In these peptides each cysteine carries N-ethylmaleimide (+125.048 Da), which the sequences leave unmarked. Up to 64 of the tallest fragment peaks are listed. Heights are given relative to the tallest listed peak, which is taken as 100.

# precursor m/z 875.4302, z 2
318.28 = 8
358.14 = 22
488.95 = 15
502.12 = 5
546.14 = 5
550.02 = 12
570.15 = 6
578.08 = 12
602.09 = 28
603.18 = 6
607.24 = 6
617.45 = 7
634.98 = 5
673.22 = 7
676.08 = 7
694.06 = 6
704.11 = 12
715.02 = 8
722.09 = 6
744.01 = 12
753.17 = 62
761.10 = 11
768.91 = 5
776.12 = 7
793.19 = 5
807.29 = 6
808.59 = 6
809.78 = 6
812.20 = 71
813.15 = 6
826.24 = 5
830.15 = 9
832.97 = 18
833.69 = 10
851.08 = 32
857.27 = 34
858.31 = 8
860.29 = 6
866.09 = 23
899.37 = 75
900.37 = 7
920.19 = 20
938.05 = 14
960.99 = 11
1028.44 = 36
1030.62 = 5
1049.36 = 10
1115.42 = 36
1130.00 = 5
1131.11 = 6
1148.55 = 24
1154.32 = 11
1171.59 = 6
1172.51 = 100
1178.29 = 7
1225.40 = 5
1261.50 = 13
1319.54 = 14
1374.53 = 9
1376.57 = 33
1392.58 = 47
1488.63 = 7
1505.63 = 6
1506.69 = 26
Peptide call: IMEGFGSESPILMNPK (confident)
Modified residues: none
Formula: C77H124N18O24S2
Theoretical neutral mass: 1748.8477 Da
Precursor error: -1.1 ppm
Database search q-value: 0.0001
Residues the ladder does not order: I1-M2, P10-I11, P15-K16
Annotation: [(358.14, "y(3)+"), (488.95, "y(4)+"), (602.09, "y(5)+"), (812.20, "y(7)+"), (899.37, "y(8)+"), (1028.44, "y(9)+"), (1115.42, "y(10)+"), (1172.51, "y(11)+"), (1319.54, "y(12)+"), (1376.57, "y(13)+"), (1505.63, "y(14)+"), (753.17, "y(14)++"), (578.08, "b(5)+"), (722.09, "b(7)+"), (851.08, "b(8)+"), (1148.55, "b(11)+"), (1261.50, "b(12)+"), (1392.58, "b(13)+"), (1506.69, "b(14)+"), (809.78, "y(15)-H2O++"), (704.11, "b(7)-H2O+"), (920.19, "b(9)-H2O+"), (1374.53, "b(13)-H2O+"), (607.24, "a(6)+"), (866.09, "prec-H2O++"), (603.18, "y(5)+ 13C"), (813.15, "y(7)+ 13C"), (900.37, "y(8)+ 13C")]

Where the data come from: Digested with trypsin. Measured on Orbitrap Fusion Lumos (CID). Fragment masses are of low resolution, good to about 0.5 m/z.